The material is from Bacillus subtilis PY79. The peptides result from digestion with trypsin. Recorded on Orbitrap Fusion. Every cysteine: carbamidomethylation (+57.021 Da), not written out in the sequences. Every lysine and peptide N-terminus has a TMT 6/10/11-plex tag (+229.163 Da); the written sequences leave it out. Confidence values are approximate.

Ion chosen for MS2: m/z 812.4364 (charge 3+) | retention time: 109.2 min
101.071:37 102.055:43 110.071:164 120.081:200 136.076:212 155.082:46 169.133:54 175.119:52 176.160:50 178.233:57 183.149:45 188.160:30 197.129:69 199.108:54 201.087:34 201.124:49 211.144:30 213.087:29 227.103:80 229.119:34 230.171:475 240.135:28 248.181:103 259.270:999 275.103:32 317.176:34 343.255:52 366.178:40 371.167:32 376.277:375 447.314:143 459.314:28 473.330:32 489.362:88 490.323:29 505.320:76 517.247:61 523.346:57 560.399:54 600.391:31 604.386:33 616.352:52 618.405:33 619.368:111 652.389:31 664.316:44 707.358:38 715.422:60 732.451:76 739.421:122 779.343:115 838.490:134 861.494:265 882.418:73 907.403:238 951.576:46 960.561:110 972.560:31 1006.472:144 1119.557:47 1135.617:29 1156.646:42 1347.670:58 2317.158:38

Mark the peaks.
376.277 y1 +K, 523.346 y2 +F, 652.389 y3 +E, 739.421 y4 +S, 838.490 y5 +V, 951.576 y6 +L, 715.422 y10²⁺, 517.247 b3 +GDD, 664.316 b4 +F, 779.343 b5 +D, 907.403 b6 +Q, 1006.472 b7 +V, 1119.557 b8 +I, 1347.670 b10 +ID, 366.178 IDH internal, 101.071 Imm-Q, 102.055 Imm-E, 110.071 Imm-H, 120.081 Imm-F, 230.171 cleaved tag

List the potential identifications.
1) GDDFDQVIIDHLVSEFK - high, 99%

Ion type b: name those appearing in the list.
b3, b4, b5, b6, b7, b8 and b10.

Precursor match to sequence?
The error is +3.6 ppm relative to the theoretical m/z of 812.4335.

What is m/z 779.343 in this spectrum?
At m/z 779.343: b5, corresponding to the first 5 residues (GDDFD), charge 1+.

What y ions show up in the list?
y1, y2, y3, y4, y5, y6 and y10.